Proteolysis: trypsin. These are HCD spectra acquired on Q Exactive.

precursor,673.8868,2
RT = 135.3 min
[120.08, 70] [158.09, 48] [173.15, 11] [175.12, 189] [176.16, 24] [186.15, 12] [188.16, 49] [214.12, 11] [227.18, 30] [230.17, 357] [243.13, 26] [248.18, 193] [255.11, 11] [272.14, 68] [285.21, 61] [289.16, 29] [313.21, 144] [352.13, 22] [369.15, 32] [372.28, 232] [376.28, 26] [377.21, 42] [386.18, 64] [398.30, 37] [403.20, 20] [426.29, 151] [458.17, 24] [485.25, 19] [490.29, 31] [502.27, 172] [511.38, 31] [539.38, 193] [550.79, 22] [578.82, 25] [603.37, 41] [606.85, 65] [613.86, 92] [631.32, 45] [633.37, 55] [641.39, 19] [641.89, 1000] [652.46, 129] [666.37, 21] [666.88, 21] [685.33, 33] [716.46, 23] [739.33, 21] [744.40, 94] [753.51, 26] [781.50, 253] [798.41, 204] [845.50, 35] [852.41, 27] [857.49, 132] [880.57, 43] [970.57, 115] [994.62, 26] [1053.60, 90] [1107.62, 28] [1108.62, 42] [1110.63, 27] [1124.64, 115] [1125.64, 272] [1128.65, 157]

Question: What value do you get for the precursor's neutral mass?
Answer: The neutral mass is 1345.759 Da, from (m/z − 1.00728) × 2.

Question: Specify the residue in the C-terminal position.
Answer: R (arginine).

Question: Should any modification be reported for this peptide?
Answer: Yes, the peptide bears a TMT 6/10/11-plex tag on the N-terminus and oxidation on M1.

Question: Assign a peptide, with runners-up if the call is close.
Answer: [+229.1629]-M[+15.9949]ILLEVNNR [0.99]

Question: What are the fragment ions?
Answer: {"175.12": "y1", "289.16": "y2", "403.20": "y3", "502.27": "y4", "631.32": "y5", "744.40": "y6", "857.49": "y7", "970.57": "y8", "377.21": "b1", "490.29": "b2", "603.37": "b3", "716.46": "b4", "845.50": "b5", "158.09": "y1-NH3", "272.14": "y2-NH3", "386.18": "y3-NH3", "485.25": "y4-NH3", "426.29": "b2-CH4SO", "539.38": "b3-CH4SO", "652.46": "b4-CH4SO", "781.50": "b5-CH4SO", "880.57": "b6-CH4SO", "994.62": "b7-CH4SO", "641.89": "prec-CH4SO++", "230.17": "cleaved tag"}

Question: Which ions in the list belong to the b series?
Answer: b1, b2, b3, b4 and b5.